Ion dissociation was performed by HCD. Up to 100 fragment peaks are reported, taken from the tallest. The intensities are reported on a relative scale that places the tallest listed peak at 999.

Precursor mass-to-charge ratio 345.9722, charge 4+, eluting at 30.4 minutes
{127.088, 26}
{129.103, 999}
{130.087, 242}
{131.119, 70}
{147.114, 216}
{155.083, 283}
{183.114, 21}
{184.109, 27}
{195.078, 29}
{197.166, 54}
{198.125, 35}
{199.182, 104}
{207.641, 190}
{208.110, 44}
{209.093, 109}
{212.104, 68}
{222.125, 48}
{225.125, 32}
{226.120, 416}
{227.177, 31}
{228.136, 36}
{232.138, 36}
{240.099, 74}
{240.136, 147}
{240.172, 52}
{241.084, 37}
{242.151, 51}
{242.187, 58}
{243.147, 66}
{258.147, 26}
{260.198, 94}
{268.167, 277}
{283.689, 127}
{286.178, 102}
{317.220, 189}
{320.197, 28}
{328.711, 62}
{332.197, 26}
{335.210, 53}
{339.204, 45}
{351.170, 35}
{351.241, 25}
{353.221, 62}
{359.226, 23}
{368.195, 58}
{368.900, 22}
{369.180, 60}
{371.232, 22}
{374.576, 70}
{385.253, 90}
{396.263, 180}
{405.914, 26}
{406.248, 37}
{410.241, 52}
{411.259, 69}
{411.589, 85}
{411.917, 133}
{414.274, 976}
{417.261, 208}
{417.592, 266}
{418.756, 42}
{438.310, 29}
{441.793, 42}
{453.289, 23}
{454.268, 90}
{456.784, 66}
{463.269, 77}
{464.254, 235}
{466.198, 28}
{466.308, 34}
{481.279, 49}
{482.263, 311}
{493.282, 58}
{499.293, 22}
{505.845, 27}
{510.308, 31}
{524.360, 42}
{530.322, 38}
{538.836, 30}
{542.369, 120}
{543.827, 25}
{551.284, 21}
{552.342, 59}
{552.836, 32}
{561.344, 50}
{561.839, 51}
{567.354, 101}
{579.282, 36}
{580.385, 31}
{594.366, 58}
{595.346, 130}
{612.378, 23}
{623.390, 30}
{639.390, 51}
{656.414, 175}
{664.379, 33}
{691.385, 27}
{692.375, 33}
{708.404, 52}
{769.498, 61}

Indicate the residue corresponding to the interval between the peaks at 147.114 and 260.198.
Gap: 113.084 | Match: leucine or isoleucine (L/I) | Residue mass: 113.084

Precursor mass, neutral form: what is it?
1379.860 Da [(m/z − 1.00728) × 4].

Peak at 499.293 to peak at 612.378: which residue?
Measured gap 113.085 versus residue mass 113.084: a match to leucine or isoleucine (L/I).

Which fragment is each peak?
147.114 = y1 +K | 260.198 = y2 +L | 317.220 = y3 +G | 414.274 = y4 +P | 207.641 = y4^2 | 542.369 = y5 +K | 656.414 = y6 +N | 328.711 = y6^2 | 769.498 = y7 +L | 385.253 = y7^2 | 441.793 = y8^2 +L | 505.845 = y9^2 +K | 242.151 = b2 +QI | 499.293 = b4 +EK | 612.378 = b5 +L | 561.344 = b10^2 | 129.103 = y1-18 | 130.087 = y1-17 | 242.187 = y2-18 | 396.263 = y4-18 | 639.390 = y6-17 | 320.197 = y6-17^2 | 225.125 = b2-17 | 481.279 = b4-18 | 482.263 = b4-17 | 594.366 = b5-18 | 595.346 = b5-17 | 552.342 = b10-18^2 | 268.167 = internal-PGL | 353.221 = internal-IEK-18 | 371.232 = internal-IEK

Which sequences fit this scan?
QIEKLLNKPGLK, probability 0.99